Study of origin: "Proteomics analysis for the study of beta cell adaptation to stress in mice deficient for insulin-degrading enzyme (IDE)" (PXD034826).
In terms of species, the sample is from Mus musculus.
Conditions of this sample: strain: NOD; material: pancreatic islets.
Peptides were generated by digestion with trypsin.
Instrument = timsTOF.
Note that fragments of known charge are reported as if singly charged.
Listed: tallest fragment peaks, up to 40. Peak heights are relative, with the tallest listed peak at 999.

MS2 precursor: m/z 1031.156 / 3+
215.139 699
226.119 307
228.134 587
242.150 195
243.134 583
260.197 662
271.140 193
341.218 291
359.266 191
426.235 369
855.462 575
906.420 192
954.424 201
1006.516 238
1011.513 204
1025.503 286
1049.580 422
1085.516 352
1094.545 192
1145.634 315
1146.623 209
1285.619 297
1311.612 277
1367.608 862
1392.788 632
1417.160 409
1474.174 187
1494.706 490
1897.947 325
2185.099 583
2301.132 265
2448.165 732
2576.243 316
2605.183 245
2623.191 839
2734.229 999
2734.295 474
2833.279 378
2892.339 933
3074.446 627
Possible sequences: no reliable match